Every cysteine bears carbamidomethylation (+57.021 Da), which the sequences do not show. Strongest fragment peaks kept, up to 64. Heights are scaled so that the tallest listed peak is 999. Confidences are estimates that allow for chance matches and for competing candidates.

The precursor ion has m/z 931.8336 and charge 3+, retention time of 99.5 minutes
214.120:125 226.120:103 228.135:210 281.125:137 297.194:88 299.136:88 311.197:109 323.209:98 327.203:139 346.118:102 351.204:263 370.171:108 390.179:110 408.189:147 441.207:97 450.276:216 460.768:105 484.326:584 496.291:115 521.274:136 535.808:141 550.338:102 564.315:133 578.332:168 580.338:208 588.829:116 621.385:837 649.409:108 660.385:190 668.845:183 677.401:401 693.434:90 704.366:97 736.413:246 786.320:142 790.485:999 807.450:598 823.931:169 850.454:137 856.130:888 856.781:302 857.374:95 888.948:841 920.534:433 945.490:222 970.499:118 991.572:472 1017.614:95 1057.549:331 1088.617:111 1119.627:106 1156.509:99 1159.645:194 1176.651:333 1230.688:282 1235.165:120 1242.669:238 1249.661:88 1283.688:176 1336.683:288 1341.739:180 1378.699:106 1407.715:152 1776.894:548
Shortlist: {"AGVPPGVVNILPGSGAACGQALADHPLVR": "98%"}
PTMs: only the fixed ones
Calculated monoisotopic mass: 2792.4756 Da
Mass error: +1.2 ppm
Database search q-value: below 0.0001
Protein: 10-formyltetrahydrofolate dehydrogenase (A0A8R2M4A7)
Protein positions: 640-668
Organism: Bombyx mori
Measured neutral mass: 2792.479 Da
Order not fixed by the main ion series: A1-V3, P5-V7, N9-I10, P12-A16, P26-R29
Explained peaks: VN internal (214.120), b3 (228.135), PGSG internal (299.136), y5++ (311.197), VNI internal (327.203), CGQ internal (346.118), GVPP internal (351.204), PGSGA internal (370.171), PGSGAA internal (441.207), PPGVV internal (450.276), y8++ (460.768), y4 (484.326), y9++ (496.291), a7 (550.338), PPGVVN internal (564.315), b7 (578.332), y11++ (588.829), y5 (621.385), a8 (649.409), y12++ (668.845), b8 (677.401), y13++ (704.366), y6 (736.413), y7 (807.450), y26+++ (856.130), y18++ (888.948), y8 (920.534), y19++ (945.490), y9 (991.572), b11 (1017.614), y10 (1119.627), y11 (1176.651), y25++ (1235.165), y26++ (1283.688), y12 (1336.683), y13 (1407.715), y18 (1776.894)

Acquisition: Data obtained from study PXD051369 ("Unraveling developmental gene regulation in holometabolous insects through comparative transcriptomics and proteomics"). Species: Bombyx mori. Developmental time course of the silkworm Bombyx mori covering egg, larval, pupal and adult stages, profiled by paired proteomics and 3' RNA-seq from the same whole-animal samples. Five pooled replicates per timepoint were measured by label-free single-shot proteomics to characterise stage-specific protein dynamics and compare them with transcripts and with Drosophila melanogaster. Recorded for this sample: material: whole animal; time: pupa, day 3 post-pupation; stage: pupa. The proteins had been digested by trypsin. The instrument was Orbitrap Exploris 480, and the fragmentation method was HCD.